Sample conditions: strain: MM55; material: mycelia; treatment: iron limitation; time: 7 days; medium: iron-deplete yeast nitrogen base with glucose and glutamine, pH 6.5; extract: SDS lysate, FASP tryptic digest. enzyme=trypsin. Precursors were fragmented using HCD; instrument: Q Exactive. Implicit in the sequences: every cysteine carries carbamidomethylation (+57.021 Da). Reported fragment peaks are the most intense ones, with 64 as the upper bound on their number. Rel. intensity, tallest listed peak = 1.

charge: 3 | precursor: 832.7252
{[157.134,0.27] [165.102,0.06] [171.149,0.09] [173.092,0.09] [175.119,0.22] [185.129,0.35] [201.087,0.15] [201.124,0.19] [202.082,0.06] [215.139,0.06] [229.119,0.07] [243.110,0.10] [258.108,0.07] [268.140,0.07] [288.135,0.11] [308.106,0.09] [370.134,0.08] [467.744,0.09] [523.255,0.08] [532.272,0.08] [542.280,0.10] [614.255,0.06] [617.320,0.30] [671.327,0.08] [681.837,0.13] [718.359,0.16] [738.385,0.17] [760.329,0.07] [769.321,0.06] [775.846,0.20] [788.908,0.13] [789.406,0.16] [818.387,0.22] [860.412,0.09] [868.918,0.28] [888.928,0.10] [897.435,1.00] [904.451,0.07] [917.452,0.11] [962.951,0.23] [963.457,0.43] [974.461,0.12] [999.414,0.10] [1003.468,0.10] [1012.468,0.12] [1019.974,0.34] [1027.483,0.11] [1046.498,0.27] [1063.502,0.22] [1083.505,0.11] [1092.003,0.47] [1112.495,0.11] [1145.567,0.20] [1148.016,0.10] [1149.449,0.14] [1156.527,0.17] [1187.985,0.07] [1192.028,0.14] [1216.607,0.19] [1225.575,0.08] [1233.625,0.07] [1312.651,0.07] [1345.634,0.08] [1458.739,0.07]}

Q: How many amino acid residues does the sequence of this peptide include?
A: 22 residues in total.

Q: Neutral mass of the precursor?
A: From (m/z − 1.00728) × 3 we get 2495.154 Da.

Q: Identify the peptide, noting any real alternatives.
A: IAEGSNMGCTLEAVEVFENNRR
Probability: 0.99

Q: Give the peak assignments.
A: 157.13 = a2, 173.09 = internal AE-28, 175.12 = y1, 185.13 = b2, 201.09 = internal AE, 201.12 = internal VE-28, 202.08 = internal SN, 215.14 = internal TL, 229.12 = internal VE, 258.11 = internal AEG, 467.74 = y7^2+, 523.26 = y8-18^2+, 532.27 = y8^2+, 542.28 = y4-17, 617.32 = y10^2+, 671.33 = y5-17, 681.84 = y11^2+, 738.39 = y12^2+, 760.33 = b8, 788.91 = y13^2+, 789.41 = y13^2+ 13C, 818.39 = y6-17, 860.41 = y14-17^2+, 868.92 = y14^2+, 888.93 = y15-17^2+, 897.44 = y15^2+, 917.45 = y7-17, 962.95 = y16^2+, 963.46 = y16^2+ 13C, 1019.97 = y17^2+, 1046.50 = y8-17, 1063.50 = y18^2+, 1083.51 = y19-17^2+, 1092.00 = y19^2+, 1145.57 = y9-17, 1148.02 = y20-17^2+, 1156.53 = y20^2+, 1192.03 = y21^2+, 1216.61 = y10-17, 1233.63 = y10, 1345.63 = y11-17, 1458.74 = y12-17

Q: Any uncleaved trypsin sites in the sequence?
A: 1 (after R21).

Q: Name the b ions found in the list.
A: b2 and b8.

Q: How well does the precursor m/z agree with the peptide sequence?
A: The calculated value is m/z 832.7250, and the resulting error is +0.2 ppm.

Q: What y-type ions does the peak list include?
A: y1, y7, y8, y10, y11, y12, y13, y14, y15, y16, y17, y18, y19, y20 and y21.